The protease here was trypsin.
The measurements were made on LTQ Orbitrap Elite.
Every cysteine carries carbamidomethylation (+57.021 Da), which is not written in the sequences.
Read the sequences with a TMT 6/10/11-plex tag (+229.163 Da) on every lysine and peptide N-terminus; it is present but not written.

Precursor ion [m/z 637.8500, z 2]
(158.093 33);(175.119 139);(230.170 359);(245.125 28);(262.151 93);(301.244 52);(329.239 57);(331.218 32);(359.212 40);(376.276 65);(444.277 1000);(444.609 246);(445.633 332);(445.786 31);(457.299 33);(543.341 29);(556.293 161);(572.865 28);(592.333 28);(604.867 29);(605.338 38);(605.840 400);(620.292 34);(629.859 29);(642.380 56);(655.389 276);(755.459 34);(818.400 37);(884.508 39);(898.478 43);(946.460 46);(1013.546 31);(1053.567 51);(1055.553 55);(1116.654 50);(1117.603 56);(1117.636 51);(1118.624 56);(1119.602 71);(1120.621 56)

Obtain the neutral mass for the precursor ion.
The neutral mass is 1273.685 Da, from (m/z − 1.00728) × 2.

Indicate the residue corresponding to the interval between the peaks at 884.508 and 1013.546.
Measured gap 129.038 versus residue mass 129.043: a match to glutamate (E).

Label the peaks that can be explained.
{"y1-NH3": 158.093, "y1": 175.119, "intact tag": 230.170, "y2-NH3": 245.125, "y2": 262.151, "a1": 301.244, "b1": 329.239, "b2": 457.299, "b5": 642.380, "b6": 755.459, "y8": 818.400, "b7": 884.508, "y9": 946.460, "b8": 1013.546}

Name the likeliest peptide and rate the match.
{"VQGGALEESR": 0.99}

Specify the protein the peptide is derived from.
T-complex protein 1 subunit eta (Cct7, A0A8I6AR12), residues 200 to 209 (other genes whose proteins hold it: 1).

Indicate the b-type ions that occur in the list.
b1, b2, b5, b6, b7 and b8.

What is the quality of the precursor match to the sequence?
theoretical_mz=637.8487; error=+2.0 ppm.